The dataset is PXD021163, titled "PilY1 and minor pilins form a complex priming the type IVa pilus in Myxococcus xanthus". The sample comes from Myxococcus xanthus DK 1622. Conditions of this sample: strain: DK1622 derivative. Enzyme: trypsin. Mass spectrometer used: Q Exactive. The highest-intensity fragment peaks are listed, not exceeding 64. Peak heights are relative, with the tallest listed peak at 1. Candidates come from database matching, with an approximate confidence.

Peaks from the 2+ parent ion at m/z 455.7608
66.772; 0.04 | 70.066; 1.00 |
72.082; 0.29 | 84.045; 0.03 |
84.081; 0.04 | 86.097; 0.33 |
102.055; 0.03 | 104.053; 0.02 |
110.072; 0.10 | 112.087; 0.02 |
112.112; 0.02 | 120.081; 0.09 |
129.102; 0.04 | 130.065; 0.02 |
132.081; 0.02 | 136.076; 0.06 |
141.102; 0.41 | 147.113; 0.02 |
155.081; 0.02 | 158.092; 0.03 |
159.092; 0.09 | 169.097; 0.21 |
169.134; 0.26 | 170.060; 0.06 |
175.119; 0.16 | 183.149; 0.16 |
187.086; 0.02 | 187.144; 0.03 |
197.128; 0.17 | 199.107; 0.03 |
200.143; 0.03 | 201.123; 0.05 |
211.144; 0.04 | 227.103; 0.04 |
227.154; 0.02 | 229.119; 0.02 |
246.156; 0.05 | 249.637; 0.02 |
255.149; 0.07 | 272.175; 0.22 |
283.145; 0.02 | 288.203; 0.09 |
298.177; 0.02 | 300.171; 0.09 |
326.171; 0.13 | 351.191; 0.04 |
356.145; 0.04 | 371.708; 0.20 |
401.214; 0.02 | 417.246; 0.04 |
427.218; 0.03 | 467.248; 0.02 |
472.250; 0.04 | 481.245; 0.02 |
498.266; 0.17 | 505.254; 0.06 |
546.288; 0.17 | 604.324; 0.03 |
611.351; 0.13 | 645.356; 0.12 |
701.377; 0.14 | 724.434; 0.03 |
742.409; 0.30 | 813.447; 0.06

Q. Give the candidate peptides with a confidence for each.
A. WIIPPER
Estimated confidence: 99%
Also possible: nothing close

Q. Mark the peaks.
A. 175.119 = y1, 401.214 = y3, 498.266 = y4, 249.637 = y4(2+), 611.351 = y5, 724.434 = y6, 300.171 = b2, 158.092 = y1-NH3, 481.245 = y4-NH3, 272.175 = a2, 70.066 = immonium P, 84.045 = immonium E-H2O, 86.097 = immonium L/I, 102.055 = immonium E, 112.087 = immonium R-NH3, 159.092 = immonium W

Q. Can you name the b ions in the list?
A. b2.

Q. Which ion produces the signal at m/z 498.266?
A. The peak at m/z 498.266 comes from y4, that is, the last 4 residues (PPER), charge 1+.